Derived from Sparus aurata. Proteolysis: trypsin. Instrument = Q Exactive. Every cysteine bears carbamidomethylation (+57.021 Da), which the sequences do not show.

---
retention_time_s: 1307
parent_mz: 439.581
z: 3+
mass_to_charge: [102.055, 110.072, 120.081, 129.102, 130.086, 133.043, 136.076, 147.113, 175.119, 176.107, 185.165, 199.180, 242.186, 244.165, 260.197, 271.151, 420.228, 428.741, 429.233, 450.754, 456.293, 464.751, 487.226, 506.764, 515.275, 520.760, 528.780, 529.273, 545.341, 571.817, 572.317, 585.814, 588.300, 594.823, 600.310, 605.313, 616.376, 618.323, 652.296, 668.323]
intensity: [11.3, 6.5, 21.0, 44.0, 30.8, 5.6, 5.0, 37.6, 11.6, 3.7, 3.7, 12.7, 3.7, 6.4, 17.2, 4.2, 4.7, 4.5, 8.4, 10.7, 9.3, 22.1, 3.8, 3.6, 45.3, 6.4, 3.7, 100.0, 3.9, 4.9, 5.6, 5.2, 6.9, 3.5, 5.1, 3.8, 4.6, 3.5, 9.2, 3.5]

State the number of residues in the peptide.
Residue count: 11.

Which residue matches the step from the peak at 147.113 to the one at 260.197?
The difference is 113.084, which corresponds to leucine or isoleucine (L/I), residue mass 113.084.

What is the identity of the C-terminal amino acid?
Lysine [K].

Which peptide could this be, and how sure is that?
RNRESLTAEIK - near certain

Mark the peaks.
102.06 is imm E; 129.10 is y1-H2O; 130.09 is y1-NH3; 147.11 is y1; 242.19 is y2-H2O; 260.20 is y2; 271.15 is b2; 420.23 is b7-H2O^2; 429.23 is b7^2; 464.75 is b8^2; 487.23 is internal NRES; 520.76 is b9-NH3^2; 529.27 is b9^2; 571.82 is y10-H2O^2; 572.32 is y10-H2O^2 M+1; 585.81 is b10^2

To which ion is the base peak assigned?
That's b9^2 at m/z 529.273, in other words the first 9 residues (RNRESLTAE), charge 2+.

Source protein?
Glutathione S-transferase (Q6USB8), residues 121 to 131 (other genes whose proteins hold it: 1).

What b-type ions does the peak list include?
b2, b7, b8, b9 and b10.